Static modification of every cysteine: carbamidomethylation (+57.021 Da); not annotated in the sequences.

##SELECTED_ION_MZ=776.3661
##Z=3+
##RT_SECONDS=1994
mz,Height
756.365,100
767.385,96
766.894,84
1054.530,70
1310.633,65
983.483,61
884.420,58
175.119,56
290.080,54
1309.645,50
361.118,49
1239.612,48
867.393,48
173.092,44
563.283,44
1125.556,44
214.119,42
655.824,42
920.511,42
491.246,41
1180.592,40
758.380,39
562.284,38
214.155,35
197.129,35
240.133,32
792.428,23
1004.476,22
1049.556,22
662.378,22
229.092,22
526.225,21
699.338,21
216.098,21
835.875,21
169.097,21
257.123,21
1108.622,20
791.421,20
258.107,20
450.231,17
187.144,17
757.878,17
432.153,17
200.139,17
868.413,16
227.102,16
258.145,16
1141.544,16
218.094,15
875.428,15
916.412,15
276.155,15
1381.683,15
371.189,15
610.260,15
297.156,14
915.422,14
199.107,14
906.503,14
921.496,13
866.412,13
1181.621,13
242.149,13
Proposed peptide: AAATNNLCEAANAAVQGHASQEK as its M+1 isotope [0.90]
Chemical formula: C93H152N32O36S | Theoretical neutral mass: 2325.0768 Da | Cleavages seen: 14 of 22 | Source protein: Talin-1 (TLN1, Q9Y490)
Ions assigned: 173.092 = internal AT; 214.119 = b(3)+; 216.098 = internal TN; 229.092 = internal NN; 242.149 = internal AAV; 257.123 = internal AAN; 258.107 = internal QE; 258.145 = y(2)-H2O+; 276.155 = y(2)+; 290.080 = internal CE; 297.156 = b(4)-H2O+; 361.118 = internal CEA; 432.153 = internal CEAA; 491.246 = y(4)+; 526.225 = b(6)-NH3+; 562.284 = y(5)+; 563.283 = y(11)++; 655.824 = y(13)++; 699.338 = y(6)+; 756.365 = y(7)+; 835.875 = y(16)++; 866.412 = y(8)-H2O+; 867.393 = y(8)-NH3+; 884.420 = y(8)+; 983.483 = y(9)+; 1054.530 = y(10)+; 1125.556 = y(11)+; 1239.612 = y(12)+; 1310.633 = y(13)+; 1381.683 = y(14)+

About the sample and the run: The sample was taken from Homo sapiens. Sample conditions: clinical group: rheumatoid arthritis; material: CD4+ T cells; treatment: tocilizumab; time: 4 months; method: LC-MS/MS Q Exactive. Fragment ions were generated by HCD.